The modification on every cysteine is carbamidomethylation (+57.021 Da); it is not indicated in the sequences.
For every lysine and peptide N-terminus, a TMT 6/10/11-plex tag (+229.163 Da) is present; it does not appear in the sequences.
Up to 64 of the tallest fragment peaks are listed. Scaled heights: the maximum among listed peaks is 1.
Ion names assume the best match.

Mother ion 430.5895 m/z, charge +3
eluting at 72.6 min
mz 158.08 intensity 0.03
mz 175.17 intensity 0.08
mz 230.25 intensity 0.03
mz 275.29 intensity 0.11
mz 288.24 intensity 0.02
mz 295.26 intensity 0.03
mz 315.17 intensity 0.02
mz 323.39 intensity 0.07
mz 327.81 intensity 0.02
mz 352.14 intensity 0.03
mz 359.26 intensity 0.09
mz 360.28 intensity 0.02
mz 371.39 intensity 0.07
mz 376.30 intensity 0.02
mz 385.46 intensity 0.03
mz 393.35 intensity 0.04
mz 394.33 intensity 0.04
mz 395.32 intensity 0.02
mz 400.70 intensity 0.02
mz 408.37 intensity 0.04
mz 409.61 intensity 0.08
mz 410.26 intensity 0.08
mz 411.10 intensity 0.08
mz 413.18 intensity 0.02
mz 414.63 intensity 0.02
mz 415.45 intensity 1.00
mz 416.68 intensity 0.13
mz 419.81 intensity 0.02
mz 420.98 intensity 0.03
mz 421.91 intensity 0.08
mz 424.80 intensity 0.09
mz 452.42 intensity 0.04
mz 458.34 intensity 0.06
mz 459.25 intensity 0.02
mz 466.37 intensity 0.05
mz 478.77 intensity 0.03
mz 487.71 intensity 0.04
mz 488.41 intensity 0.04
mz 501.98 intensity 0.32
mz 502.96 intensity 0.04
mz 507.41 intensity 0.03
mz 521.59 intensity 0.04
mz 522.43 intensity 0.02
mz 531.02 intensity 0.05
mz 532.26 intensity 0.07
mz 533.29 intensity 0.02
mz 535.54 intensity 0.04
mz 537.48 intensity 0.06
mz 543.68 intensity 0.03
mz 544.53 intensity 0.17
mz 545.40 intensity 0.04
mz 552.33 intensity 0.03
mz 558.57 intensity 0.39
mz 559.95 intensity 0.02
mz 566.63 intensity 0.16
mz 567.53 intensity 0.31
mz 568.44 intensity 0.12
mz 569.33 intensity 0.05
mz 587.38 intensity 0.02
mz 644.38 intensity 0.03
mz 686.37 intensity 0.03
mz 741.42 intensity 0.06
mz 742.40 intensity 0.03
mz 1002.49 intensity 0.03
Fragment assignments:
| m/z | ion |
|---|---|
| 175.17 | y(1) +R |
| 288.24 | y(2) +L |
| 359.26 | y(3) +A |
| 458.34 | y(4) +V |
| 587.38 | y(5) +T(+27.99) |
| 644.38 | y(6) +G |
| 741.42 | y(7) +P |
| 371.39 | y(7)++ |
| 393.35 | b(1) +Y |
| 275.29 | b(2)++ +R |
| 466.37 | b(6)++ |
| 1002.49 | b(7) +A |
| 501.98 | b(7)++ |
| 558.57 | b(8)++ +L |
| 424.80 | p-H2O+++ |
| 360.28 | y(3) iso1 |
| 459.25 | y(4) iso1 |
| 742.40 | y(7) iso1 |
Candidates, best first:
#1 YRPGT(+27.99)VALR, 90%
Calculated monoisotopic mass: 1288.7455 Da; Error: +0.9 ppm; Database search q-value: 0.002; Precursor neutral mass: 1288.747 Da

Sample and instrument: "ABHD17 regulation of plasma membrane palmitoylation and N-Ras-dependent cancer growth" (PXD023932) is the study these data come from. Biological source: Homo sapiens. The study characterises ABD957, a selective covalent inhibitor of ABHD17 depalmitoylases, and its effects on N-Ras and proteome-wide protein palmitoylation in NRAS-mutant acute myeloid leukemia cells. OCI-AML3 cells were treated with inhibitors (for example ABD957 or Palmostatin M) and metabolically labelled in situ with the alkyne fatty acid probe 17-ODYA. Labelled proteins were then enriched and quantified by LC-MS. Sample conditions: strain: OCI-AML3; material: cells. The protease here was trypsin. MS/MS fragmentation: CID. Low-resolution MS/MS; allow 0.5 m/z on fragment masses.